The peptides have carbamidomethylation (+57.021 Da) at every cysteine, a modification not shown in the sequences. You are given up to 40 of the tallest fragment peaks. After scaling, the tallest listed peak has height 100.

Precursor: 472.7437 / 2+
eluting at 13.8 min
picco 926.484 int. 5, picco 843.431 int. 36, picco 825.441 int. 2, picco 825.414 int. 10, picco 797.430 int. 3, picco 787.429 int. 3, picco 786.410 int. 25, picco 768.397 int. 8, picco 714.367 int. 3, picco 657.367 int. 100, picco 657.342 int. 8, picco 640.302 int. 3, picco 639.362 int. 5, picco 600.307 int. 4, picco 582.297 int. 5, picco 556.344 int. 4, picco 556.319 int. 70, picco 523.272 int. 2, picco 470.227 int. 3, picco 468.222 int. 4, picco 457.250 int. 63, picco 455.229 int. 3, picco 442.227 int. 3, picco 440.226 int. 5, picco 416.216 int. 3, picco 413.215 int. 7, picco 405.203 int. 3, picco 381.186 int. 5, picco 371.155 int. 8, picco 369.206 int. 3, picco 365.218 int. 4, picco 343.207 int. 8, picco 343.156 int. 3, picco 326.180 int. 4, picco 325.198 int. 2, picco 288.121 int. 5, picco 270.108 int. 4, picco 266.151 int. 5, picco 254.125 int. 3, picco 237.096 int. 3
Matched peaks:
* 343.207 = y3
* 457.250 = y4
* 556.319 = y5
* 657.367 = y6
* 786.410 = y7
* 843.431 = y8
* 288.121 = b3
* 325.198 = y3-H2O
* 326.180 = y3-NH3
* 440.226 = y4-NH3
* 639.362 = y6-H2O
* 768.397 = y7-H2O
* 825.414 = y8-H2O
* 413.215 = y8-H2O++
* 270.108 = b3-H2O
* 371.155 = b4-H2O
* 470.227 = b5-H2O
First choice: TGETVNRPA, confident
PTMs: none; Molecular formula: C38H65N13O15; Calculated monoisotopic mass: 943.4723 Da; Precursor mass error: +0.6 ppm; Protein match: DNA-binding protein HU (hup, B8GX11); Residues: 66-74; Precursor neutral mass: 943.473 Da; Specificity: one end was not made by the enzyme

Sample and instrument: The sample was taken from Caulobacter vibrioides NA1000. Experimental condition: strain: NA1000; material: whole cells. Proteins were cut into peptides with trypsin. Which instrument? timsTOF Pro.